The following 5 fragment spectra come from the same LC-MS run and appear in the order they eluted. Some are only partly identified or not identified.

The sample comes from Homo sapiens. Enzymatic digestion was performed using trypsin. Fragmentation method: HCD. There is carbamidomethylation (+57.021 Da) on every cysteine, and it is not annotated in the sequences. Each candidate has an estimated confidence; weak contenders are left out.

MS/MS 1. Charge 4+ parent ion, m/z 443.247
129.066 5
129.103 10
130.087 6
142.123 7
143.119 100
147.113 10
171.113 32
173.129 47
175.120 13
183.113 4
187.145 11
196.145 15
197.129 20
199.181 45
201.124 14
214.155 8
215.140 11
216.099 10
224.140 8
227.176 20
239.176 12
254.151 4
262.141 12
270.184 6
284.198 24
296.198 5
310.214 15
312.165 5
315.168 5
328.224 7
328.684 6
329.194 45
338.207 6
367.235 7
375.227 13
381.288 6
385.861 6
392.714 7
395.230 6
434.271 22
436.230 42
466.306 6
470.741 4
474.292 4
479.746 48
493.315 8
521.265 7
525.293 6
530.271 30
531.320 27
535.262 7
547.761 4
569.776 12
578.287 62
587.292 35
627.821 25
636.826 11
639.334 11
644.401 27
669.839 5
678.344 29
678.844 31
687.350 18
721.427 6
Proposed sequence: GLLLTVNTSSQNGRPGR - 99%
Peak labels: 143.12 a2, 578.29 y11-H2O(2+), 479.75 y9(2+), 173.13 internal TV-CO, 199.18 internal LL-CO, 329.19 y3, 436.23 y8(2+), 587.29 y11(2+), 171.11 b2, 678.84 y13-H2O(2+) M+1, 530.27 y10(2+), 678.34 y13-H2O(2+), 627.82 y12-H2O(2+), 284.20 b3, 197.13 internal LT-H2O, 227.18 internal LL, 687.35 y13(2+), 310.21 internal LLT-H2O, 201.12 internal TV, 175.12 y1, 639.33 y6-NH3, 636.83 y12(2+), 215.14 internal LT, 187.15 internal LT-CO, 216.10 internal NT, 328.22 internal LLT, 392.71 y7(2+), 521.27 y10-H2O(2+), 525.29 y5-NH3, 328.68 y6(2+), 312.17 y3-NH3, 315.17 internal TVN, 470.74 y9-H2O(2+), 183.11 internal TV-H2O

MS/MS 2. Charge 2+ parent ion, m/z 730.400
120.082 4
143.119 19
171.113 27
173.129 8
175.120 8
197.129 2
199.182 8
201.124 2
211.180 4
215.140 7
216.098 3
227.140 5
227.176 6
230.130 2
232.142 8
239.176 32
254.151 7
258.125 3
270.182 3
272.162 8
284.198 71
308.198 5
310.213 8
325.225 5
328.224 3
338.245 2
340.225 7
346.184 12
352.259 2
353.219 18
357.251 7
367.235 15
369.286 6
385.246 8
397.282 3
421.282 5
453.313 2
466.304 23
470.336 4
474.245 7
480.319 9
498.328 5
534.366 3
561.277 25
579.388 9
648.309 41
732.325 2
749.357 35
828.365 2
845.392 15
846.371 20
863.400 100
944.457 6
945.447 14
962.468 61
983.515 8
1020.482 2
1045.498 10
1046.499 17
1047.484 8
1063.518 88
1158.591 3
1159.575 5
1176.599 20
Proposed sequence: GLLLTVNTSSQNGR - 99%
Peak labels: 863.40 y8, 1063.52 y10, 284.20 b3, 962.47 y9, 648.31 y6, 749.36 y7, 171.11 b2, 561.28 y5, 846.37 y8-NH3, 1176.60 y11, 143.12 a2, 1046.50 y10-NH3, 845.39 y8-H2O, 945.45 y9-NH3, 346.18 y3, 1045.50 y10-H2O, 579.39 b6-H2O, 480.32 b5-H2O, 232.14 y2, 173.13 internal TV-CO, 310.21 internal LLT-H2O, 175.12 y1, 199.18 internal LL-CO, 474.25 y4, 215.14 internal LT, 369.29 a4, 944.46 y9-H2O, 227.18 internal LL, 1159.58 y11-NH3, 498.33 b5, 470.34 a5, 397.28 b4, 328.22 internal LLT, 216.10 internal NT, 1158.59 y11-H2O, 201.12 internal TV, 197.13 internal LT-H2O, 732.33 y7-NH3

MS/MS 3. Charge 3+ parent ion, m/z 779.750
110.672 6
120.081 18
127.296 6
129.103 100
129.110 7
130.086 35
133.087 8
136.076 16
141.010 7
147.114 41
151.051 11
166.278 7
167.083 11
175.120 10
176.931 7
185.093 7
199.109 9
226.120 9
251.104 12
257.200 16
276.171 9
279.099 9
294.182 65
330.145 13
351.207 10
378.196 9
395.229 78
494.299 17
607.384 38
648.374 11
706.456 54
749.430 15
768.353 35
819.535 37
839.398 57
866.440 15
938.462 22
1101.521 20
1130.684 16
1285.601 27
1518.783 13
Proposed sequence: KKDYLTGTGQDSSHLVLVTFK - 90%
Peak labels: 129.10 b2(2+), 395.23 y3, 294.18 y2, 706.46 y6, 147.11 y1, 607.38 y5, 819.54 y7, 130.09 y1-NH3, 120.08 immonium F, 494.30 y4, 257.20 b2, 136.08 immonium Y, 749.43 b6, 251.10 internal DY-CO, 648.37 b5, 279.10 internal DY, 276.17 y2-H2O

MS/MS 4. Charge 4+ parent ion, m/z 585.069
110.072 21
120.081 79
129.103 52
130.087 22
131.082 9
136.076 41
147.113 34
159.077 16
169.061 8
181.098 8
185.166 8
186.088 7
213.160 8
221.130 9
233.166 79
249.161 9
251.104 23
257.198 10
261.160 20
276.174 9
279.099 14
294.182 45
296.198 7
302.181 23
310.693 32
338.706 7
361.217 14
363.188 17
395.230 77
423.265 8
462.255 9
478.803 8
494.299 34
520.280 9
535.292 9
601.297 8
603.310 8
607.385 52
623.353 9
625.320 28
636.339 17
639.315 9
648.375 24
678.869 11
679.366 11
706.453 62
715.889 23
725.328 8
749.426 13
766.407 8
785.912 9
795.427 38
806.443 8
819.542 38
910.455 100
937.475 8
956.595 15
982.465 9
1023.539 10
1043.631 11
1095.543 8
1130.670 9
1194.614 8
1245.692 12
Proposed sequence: KKDYLTGTGQDSSHLVLVTFK - 99%
Peak labels: 120.08 immonium F, 395.23 y3, 706.45 y6, 607.39 y5, 129.10 b2(2+), 294.18 y2, 136.08 immonium Y, 819.54 y7, 494.30 y4, 147.11 y1, 648.38 b5, 251.10 internal DY-CO, 715.89 y13(2+), 130.09 y1-NH3, 110.07 immonium H, 159.08 internal TG, 956.60 y8, 279.10 internal DY, 749.43 b6, 1245.69 y11, 1043.63 y9, 679.37 y12-NH3(2+) M+1, 678.87 y12-NH3(2+), 257.20 b2, 520.28 internal KDYL, 131.08 internal TG-CO, 623.35 y11(2+), 535.29 b4, 1130.67 y10, 276.17 y2-H2O, 785.91 y15-H2O(2+), 185.17 internal LV-CO, 478.80 y8(2+), 806.44 b7, 766.41 y14(2+), 213.16 internal LV, 186.09 internal GQ

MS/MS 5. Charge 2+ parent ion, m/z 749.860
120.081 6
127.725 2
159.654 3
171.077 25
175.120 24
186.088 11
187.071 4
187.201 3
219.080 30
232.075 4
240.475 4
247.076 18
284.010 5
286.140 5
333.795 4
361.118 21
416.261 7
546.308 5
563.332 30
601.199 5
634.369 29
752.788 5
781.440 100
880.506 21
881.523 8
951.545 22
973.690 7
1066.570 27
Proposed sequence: DMNADAVFAFQLR selected as M+1 - 80% or DMN(+0.98)ADAVFAFQLR - 10%
The extra dalton could be deamidation or an isotope peak.
Peak labels (best match): 781.44 y6, 219.08 a2, 563.33 y4, 634.37 y5, 1066.57 y9, 175.12 y1, 951.55 y8, 880.51 y7, 361.12 b3, 247.08 b2, 186.09 internal NA, 416.26 y3, 120.08 immonium F, 601.20 b6-NH3, 286.14 internal DAV, 546.31 y4-NH3, 187.07 internal AD